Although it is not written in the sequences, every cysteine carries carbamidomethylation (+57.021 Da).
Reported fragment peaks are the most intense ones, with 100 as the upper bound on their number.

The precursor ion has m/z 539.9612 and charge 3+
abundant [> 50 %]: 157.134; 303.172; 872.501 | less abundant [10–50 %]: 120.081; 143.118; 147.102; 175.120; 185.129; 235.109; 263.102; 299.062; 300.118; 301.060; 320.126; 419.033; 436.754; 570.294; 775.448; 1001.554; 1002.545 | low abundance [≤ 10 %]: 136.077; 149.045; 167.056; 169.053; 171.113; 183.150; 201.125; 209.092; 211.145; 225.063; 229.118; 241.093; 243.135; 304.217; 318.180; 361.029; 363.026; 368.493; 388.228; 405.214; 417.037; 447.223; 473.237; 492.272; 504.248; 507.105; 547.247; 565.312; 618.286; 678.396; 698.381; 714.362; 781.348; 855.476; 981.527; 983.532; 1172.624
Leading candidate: AIDFGIEPPLFDKR
ID confidence: high, 99%
Runners-up: none close
Elemental formula: C76H116N18O21 | Theoretical neutral mass: 1616.8562 Da | Share of listed intensity explained: 64% | Bond coverage: 9 of 13 | Source protein: Lon protease (lon, P0C113) | Location: 659-672 | Precursor neutral mass: 1616.862 Da | Order not shown by the fragments: A1-I2, D3-F4, F11-K13
Ion assignments:
imm F: 120.081
internal GI-CO: 143.118
a2: 157.134
internal GI: 171.113
y1: 175.120
internal PL-CO: 183.150
b2: 185.129
internal ID-CO: 201.125
internal PL: 211.145
internal ID: 229.118
internal DF-CO: 235.109
internal IE: 243.135
internal DF: 263.102
internal FGI: 318.180
internal DFG: 320.126
y6²⁺: 388.228
y7²⁺: 436.754
b4: 447.223
y8-H2O²⁺: 492.272
b5: 504.248
y4: 565.312
internal PPLFD: 570.294
y5: 678.396
y6: 775.448
y7-NH3: 855.476
y7: 872.501
y8-H2O: 983.532
y8: 1001.554

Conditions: The sample is from Brucella abortus. Recorded for this sample: strain: 104-M; material: cells. The peptides come from proteins digested with trypsin. These spectra were measured on Q Exactive.